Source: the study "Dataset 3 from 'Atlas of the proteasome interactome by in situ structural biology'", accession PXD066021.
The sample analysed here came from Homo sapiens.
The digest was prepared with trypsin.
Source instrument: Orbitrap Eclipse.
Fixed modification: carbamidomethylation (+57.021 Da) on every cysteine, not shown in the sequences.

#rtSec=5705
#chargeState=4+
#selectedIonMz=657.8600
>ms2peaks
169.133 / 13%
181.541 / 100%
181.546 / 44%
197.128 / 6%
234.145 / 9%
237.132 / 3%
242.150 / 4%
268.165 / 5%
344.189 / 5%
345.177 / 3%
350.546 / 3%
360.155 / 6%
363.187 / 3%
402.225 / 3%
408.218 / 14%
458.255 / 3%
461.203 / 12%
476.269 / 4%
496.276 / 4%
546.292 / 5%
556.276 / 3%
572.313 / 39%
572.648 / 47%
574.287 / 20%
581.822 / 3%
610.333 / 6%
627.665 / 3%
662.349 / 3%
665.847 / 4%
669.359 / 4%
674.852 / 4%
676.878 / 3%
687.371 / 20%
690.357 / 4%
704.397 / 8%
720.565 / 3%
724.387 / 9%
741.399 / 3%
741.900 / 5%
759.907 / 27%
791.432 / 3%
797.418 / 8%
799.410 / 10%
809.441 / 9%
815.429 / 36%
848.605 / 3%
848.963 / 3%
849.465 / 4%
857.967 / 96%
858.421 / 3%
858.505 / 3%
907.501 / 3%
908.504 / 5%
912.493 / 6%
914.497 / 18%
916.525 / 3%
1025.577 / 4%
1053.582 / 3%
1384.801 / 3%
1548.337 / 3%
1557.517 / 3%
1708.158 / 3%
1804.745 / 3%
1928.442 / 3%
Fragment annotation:
int VP-CO 169.133
int VP 197.128
y2 234.145
int LQ 242.150
int PVA 268.165
y3-H2O 345.177
int PDF 360.155
y3 363.187
b4 461.203
y4 476.269
int PVAVE 496.276
a5 546.292
b5-H2O 556.276
y15^3 572.313
y15^3 M+1 572.648
b5 574.287
y9^2 581.822
y10^2 610.333
y5 662.349
y11-H2O^2 665.847
b6-H2O 669.359
y11^2 674.852
b6 687.371
y12^2 724.387
y13^2 759.907
b7-H2O 797.418
y6 799.410
y14^2 809.441
b7 815.429
y15-H2O^2 848.963
y15-H2O^2 M+1 849.465
y15^2 857.967
y16^2 907.501
y7 912.493
b8 914.497
y8 1025.577
Candidate sequences:
1. TPDFILQVPVAVEGHIIHWIESK	almost certain
Mods: none; Chemical formula: C124H190N30O33; Monoisotopic mass: 2627.4112 Da; Mass error: -0.1 ppm; Intensity explained: 65%; Protein match: CDAN1-interacting nuclease 1 (CDIN1, Q9Y2V0); Location: 194-216; Precursor neutral mass: 2627.411 Da; Order not shown by the fragments: T1-F4, S22-K23